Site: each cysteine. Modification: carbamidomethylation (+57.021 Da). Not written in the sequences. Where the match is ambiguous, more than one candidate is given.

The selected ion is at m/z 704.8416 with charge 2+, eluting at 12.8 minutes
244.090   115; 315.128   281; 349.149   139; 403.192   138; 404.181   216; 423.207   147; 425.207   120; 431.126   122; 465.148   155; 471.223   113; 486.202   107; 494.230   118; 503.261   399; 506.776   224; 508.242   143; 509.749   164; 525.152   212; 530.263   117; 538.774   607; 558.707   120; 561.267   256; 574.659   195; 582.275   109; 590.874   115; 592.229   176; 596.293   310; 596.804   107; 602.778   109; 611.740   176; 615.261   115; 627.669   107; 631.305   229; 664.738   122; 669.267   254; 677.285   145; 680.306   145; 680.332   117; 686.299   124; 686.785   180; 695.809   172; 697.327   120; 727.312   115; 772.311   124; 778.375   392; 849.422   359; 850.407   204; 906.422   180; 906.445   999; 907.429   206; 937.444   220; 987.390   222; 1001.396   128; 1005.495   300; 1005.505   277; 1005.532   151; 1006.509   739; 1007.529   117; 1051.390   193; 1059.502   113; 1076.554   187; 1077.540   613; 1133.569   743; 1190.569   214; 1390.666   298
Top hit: EAGVHANVAGVAGGEA (firm)
PTMs: none | Monoisotopic mass: 1407.6743 Da | Precursor mass error: -4.0 ppm | Explained intensity: 40% | Backbone bonds with an ion: 8 of 15 | Protein's organism: Caulobacter vibrioides | Observed mass: 1407.669 Da | Order not fixed by the main ion series: E1-H5, A6-V8, E15-A16
Identified fragments: {"y4-H2O": 315.128, "y5": 404.181, "b9++": 425.207, "b5": 494.230, "b11++": 503.261, "b12-NH3++": 530.263, "b12++": 538.774, "y14-NH3++": 596.293, "y8": 631.305, "b8": 778.375, "b9": 849.422, "b10": 906.445, "b11": 1005.505, "b12-NH3": 1059.502, "b12": 1076.554, "b13": 1133.569, "b14": 1190.569}

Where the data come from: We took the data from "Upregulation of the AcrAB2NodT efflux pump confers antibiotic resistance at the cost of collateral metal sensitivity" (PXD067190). The biological material was derived from Caulobacter vibrioides. Experimental condition: material: whole cells (total protein fraction). enzyme=trypsin. MS/MS acquired on timsTOF Pro.